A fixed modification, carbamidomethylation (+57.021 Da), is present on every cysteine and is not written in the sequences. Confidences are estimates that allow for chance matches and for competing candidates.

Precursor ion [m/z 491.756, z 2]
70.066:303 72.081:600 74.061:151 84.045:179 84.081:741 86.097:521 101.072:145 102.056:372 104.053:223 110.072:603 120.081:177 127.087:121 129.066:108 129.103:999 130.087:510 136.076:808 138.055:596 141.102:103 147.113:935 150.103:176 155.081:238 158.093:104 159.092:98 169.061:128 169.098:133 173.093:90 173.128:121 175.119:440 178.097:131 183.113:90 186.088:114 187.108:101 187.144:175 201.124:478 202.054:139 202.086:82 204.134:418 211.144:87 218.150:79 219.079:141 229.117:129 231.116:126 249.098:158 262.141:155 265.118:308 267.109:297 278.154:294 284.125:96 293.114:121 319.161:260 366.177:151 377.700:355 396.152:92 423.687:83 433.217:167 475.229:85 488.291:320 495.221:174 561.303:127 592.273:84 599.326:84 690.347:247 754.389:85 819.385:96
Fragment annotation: 147.113 is y1 +K, 278.154 is y2 +M, 488.291 is y4 +PI, 754.389 is y6 +HE, 377.700 is y6 2+, 229.117 is b2 +VE, 366.177 is b3 +H, 495.221 is b4 +E, 592.273 is b5 +P, 129.103 is y1-H2O, 130.087 is y1-NH3, 599.326 is y5-H2O, 433.217 is y7-H2O 2+, 201.124 is a2, 396.152 is internal-EHE, 70.066 is imm P, 72.081 is imm V, 84.045 is imm E-H2O, 84.081 is imm K-NH3, 86.097 is imm L/I, 102.056 is imm E, 104.053 is imm M, 110.072 is imm H
Call: VEHEPIMK, almost certain, 99%
Modifications: none | Share of listed intensity explained: 53% | Backbone bonds with an ion: 6 of 7 | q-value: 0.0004 | Source protein: Mitochondrial import inner membrane translocase subunit Tim21 (CELE_F32A11.1, O62198) | Position in protein: 98-105 | Taxon: Caenorhabditis elegans

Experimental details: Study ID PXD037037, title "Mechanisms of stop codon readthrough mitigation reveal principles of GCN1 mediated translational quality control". Organisms in this study: Caenorhabditis elegans and Homo sapiens. The protease used was trypsin. Spectra were recorded on Q Exactive HF using HCD fragmentation.